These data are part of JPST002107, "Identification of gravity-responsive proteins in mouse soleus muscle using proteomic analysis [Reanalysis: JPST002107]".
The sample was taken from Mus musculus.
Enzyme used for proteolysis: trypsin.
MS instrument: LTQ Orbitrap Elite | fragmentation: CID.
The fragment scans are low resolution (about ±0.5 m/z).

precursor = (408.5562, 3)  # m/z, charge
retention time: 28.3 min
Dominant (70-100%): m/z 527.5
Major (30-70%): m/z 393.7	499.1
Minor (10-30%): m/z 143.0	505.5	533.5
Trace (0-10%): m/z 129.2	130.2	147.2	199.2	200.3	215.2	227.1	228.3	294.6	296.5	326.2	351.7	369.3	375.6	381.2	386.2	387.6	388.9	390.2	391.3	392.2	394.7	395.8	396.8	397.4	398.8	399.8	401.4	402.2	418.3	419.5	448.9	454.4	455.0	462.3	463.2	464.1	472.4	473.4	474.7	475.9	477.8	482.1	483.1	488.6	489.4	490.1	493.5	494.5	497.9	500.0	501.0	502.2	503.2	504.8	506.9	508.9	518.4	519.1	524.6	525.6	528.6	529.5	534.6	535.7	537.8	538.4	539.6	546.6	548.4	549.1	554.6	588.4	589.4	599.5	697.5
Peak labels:
y(3): 397.4
y(8) 2+: 499.1
y(9)-H2O 2+: 518.4
a(1): 143.0
y(9) 2+ or b(5): 527.5
Hits:
  [+57.0215]-IGAEVYHHLK (70%)